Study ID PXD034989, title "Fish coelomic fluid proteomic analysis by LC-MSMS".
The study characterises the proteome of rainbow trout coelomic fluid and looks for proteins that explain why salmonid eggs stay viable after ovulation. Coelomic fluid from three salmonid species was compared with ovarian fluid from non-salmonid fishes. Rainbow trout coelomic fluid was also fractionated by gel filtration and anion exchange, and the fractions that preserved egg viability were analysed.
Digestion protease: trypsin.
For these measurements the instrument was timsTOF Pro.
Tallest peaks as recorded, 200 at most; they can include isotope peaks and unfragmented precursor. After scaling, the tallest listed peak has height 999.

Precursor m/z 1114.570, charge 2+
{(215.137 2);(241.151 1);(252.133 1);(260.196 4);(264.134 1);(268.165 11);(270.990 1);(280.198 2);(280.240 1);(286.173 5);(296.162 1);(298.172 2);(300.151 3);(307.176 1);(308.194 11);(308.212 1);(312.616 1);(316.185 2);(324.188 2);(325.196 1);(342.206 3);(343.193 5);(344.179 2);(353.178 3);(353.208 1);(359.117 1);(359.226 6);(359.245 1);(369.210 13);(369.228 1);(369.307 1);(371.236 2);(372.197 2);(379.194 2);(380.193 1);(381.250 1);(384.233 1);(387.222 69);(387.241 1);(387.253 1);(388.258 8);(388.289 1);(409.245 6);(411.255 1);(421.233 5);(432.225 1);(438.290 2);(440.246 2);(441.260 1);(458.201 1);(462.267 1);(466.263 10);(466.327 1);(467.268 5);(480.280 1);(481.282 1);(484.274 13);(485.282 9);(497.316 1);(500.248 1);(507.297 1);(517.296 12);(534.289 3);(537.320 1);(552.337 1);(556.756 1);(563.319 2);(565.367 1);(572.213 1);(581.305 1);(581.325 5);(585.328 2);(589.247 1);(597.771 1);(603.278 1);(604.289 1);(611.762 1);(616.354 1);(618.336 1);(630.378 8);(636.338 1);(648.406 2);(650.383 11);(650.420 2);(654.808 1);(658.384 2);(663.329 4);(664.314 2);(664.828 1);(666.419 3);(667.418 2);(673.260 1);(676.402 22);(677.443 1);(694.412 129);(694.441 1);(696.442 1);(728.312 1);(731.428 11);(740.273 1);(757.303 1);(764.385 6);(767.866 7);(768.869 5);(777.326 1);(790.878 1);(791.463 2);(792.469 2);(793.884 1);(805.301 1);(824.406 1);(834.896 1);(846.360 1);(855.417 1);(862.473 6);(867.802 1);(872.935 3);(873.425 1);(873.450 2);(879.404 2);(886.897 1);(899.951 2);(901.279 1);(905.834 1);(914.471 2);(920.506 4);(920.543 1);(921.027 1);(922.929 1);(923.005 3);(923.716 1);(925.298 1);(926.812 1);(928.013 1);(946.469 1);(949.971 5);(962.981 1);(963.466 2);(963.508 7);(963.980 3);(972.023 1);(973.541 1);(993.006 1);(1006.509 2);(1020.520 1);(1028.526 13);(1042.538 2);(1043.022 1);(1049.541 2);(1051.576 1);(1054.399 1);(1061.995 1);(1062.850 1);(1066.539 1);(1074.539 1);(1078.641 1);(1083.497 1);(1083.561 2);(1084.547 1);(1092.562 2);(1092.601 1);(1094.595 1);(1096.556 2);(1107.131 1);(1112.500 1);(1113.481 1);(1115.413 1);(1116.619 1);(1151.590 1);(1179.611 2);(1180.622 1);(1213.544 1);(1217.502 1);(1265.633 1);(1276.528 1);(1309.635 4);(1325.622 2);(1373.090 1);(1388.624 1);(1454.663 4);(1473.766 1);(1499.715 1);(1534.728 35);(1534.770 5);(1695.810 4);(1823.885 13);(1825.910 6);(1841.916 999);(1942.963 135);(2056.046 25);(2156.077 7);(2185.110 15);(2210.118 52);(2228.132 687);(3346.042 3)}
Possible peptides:
1) ATITPPLPEETDTMTLEQLK, 0.90
Formula: C97H162N22O35S | Bonds covered: 16 of 19 | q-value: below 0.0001 | Order not fixed by the main ion series: A1-T2, T11-D12, L19-K20
Peak identities:
215.137 → TI internal
260.196 → y2
268.165 → b3-H2O
286.173 → b3
308.194 → PPL internal
316.185 → TIT internal
344.179 → TLE internal
359.226 → a4
369.210 → b4-H2O
387.222 → b4
388.258 → y3
409.245 → ITPP internal
466.263 → b5-H2O
467.268 → b5-H2O 13C
484.274 → b5
485.282 → b5 13C
517.296 → y4
534.289 → PPLPE internal
563.319 → b6-H2O
581.325 → b6
630.378 → y5
663.329 → PPLPEE internal
666.419 → a7
667.418 → a7 13C
676.402 → b7-H2O
694.412 → b7
731.428 → y6
767.866 → y13++
791.463 → b8
792.469 → b8 13C
824.406 → y14++
862.473 → y7
872.935 → y15++
920.506 → b9
962.981 → y17-H2O++
963.466 → y17-NH3++
963.508 → y8
1028.526 → y18++
1049.541 → b10
1265.633 → b12
1534.728 → y13
1841.916 → y16
1942.963 → y17
2056.046 → y18
2228.132 → prec